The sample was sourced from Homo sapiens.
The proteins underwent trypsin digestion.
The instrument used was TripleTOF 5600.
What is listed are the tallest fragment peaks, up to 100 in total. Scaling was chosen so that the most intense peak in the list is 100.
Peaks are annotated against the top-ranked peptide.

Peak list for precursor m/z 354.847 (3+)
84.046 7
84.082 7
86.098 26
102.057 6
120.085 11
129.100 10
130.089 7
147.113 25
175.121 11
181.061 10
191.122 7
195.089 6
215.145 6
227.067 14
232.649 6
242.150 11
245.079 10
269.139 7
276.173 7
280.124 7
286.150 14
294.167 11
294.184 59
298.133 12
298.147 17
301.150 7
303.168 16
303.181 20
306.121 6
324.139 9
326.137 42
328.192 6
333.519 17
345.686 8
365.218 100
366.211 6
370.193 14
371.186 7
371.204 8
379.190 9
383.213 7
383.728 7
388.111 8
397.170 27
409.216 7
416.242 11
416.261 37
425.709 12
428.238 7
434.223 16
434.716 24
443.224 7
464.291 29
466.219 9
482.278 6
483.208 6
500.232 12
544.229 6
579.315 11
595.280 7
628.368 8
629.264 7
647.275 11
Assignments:
175.121 → y1
303.181 → y2
416.261 → y3
242.150 → b2
371.186 → b3
500.232 → b4
647.275 → b5
286.150 → y2-17
466.219 → y7-18^2+
483.208 → b4-17
629.264 → b5-18
86.098 → imm(L/I)
Leading candidate: LQEEM[+15.9949]LQR, almost certain
Mods: oxidation on M5
Molecular formula: C43H75N13O16S
Monoisotopic mass: 1061.5175 Da
Matched intensity: 20%
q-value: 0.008
Observed mass: 1061.519 Da